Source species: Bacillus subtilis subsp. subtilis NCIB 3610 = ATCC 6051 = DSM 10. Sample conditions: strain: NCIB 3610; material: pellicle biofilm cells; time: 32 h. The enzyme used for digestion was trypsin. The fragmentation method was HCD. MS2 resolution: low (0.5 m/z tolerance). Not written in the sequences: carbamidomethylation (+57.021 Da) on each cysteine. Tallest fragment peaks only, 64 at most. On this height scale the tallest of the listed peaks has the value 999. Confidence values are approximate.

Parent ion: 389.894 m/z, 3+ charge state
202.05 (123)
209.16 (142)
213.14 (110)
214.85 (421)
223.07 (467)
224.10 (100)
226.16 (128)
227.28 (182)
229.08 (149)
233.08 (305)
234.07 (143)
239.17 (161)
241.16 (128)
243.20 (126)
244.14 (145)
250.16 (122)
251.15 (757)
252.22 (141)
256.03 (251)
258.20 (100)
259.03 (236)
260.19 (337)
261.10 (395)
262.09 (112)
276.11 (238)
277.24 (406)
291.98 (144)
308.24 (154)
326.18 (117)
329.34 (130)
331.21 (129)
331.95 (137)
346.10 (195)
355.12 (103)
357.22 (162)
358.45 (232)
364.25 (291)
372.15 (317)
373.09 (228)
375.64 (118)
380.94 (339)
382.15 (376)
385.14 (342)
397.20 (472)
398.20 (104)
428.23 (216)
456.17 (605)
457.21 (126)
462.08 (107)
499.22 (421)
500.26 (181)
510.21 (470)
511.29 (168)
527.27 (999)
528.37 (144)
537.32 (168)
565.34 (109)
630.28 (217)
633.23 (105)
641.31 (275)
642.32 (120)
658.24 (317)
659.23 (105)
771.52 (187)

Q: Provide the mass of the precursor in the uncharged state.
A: 1166.660 Da, calculated as (m/z − 1.00728) × 3.

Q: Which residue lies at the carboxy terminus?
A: Residue: lysine (K).

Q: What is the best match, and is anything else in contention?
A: VREAAMLHIK [99%]

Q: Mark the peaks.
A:
mz,ion
260.19,y2
385.14,b3
397.20,y3
398.20,y3 isotope
428.23,a4
456.17,b4
457.21,b4 isotope
510.21,y4
527.27,b5
528.37,b5 isotope
641.31,y5
642.32,y5 isotope
658.24,b6
659.23,b6 isotope

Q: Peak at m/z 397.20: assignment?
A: m/z 397.20 corresponds to y3, i.e. the last 3 residues (HIK), charge 1+.